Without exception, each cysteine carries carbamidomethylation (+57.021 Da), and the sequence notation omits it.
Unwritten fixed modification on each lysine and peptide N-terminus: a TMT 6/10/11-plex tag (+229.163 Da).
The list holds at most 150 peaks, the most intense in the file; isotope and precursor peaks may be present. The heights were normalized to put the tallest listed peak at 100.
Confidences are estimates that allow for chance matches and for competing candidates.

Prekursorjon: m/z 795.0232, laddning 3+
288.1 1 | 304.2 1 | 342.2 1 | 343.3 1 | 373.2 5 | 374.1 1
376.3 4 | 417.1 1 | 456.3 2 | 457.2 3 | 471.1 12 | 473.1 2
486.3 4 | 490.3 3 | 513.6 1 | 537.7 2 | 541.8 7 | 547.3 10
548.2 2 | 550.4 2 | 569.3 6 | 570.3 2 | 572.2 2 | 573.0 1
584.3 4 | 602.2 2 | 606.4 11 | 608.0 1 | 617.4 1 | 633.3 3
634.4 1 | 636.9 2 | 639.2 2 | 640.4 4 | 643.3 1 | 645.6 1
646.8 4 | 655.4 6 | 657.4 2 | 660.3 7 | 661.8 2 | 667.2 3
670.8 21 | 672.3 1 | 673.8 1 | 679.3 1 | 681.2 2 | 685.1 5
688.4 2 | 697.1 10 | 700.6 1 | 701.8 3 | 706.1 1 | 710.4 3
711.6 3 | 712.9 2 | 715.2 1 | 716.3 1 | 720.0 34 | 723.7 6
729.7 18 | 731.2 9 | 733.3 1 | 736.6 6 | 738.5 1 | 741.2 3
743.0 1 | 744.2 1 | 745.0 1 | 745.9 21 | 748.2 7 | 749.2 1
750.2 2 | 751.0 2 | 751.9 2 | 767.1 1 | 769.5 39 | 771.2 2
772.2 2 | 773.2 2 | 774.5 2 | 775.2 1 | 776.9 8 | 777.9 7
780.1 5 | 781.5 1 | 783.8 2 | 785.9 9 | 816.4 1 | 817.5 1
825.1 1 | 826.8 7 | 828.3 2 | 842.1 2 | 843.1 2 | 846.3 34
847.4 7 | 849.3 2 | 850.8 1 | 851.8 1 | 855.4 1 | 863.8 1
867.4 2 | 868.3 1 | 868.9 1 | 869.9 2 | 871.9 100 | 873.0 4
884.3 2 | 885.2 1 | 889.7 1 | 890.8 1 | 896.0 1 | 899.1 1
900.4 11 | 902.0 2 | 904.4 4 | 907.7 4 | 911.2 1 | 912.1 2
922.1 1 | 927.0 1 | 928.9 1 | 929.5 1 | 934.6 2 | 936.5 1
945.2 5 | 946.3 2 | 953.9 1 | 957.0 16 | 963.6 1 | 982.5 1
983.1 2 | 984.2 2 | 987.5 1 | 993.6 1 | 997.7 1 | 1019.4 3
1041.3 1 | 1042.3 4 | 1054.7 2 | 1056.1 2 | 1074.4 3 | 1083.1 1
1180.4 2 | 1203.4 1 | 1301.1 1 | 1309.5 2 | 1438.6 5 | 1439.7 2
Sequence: LLLAEDS[Phospho]EEEVDFLS[Phospho]ER (99%)
Formula: C94[13C]4H158N21[15N]O42P2; Theoretical neutral mass: 2382.0484 Da; Precursor mass error: -0.3 ppm; Matched intensity: 51%; From protein: Mediator of DNA damage checkpoint protein 1 (MDC1, Q14676); Position in protein: 162-178; Measured neutral mass: 2382.048 Da; Order not fixed by the main ion series: L1-L3, E5-D6, S7-E8, S15-R17
Explained peaks: 373.2 [y3-H3PO4], 374.1 [y3-H3PO4 13C], 471.1 [y3], 486.3 [y4-H3PO4], 537.7 [y8^2], 541.8 [b8-H3PO4^2], 569.3 [b3], 570.3 [b3 13C], 584.3 [y4], 606.4 [b9-H3PO4^2], 633.3 [y5-H3PO4], 634.4 [y5-H3PO4 13C], 640.4 [b4], 655.4 [b9^2], 670.8 [b10-H3PO4^2], 720.0 [b10^2], 731.2 [y5], 750.2 [y11^2], 769.5 [b5 or b11^2], 846.3 [y6], 871.9 [y13^2], 900.4 [b13^2], 957.0 [b14^2], 1074.4 [y8], 1180.4 [b8], 1438.6 [b10]

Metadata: The specimen is from Homo sapiens. Experimental condition: strain: HEK293T; material: cells; extract: phosphopeptide enrichment (Fe-NTA); fraction: 2. The protease used was trypsin. Recorded with CID fragmentation (instrument: Orbitrap Fusion Lumos). Fragments were measured at unit resolution, so match them within 0.5 m/z.